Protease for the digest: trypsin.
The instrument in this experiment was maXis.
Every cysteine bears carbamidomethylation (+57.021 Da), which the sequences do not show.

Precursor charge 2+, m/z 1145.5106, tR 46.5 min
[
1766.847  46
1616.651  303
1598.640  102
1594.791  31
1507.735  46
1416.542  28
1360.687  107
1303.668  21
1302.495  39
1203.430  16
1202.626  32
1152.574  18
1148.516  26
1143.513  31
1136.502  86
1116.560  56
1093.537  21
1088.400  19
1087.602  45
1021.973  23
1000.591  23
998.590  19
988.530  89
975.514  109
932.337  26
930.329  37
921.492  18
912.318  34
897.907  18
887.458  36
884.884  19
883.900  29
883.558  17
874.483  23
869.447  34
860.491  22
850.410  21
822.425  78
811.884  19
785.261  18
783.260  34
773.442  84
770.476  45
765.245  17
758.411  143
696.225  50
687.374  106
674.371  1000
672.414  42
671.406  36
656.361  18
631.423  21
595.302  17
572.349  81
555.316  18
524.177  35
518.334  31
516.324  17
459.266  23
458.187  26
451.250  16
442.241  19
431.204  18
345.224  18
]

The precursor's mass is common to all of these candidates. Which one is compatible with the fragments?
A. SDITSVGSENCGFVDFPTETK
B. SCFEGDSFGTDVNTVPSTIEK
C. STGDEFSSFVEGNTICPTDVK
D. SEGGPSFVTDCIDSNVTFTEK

(B)
How many b and y ions does each candidate match? 0 for A, 21 for B, 0 for C and 0 for D.

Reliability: confident
Peak identities:
mz,ion
674.371,y6
773.442,y7
874.483,y8
988.530,y9
1087.602,y10
1202.626,y11
1303.668,y12
1360.687,y13
1507.735,y14
1594.791,y15
1766.847,y17
1021.973,y19++
524.177,b4
696.225,b6
783.260,b7
930.329,b8
1088.400,b10
1203.430,b11
1302.495,b12
1416.542,b13
1616.651,b15
656.361,y6-H2O
765.245,b7-H2O
912.318,b8-H2O
1598.640,b15-H2O
1136.502,parent-H2O++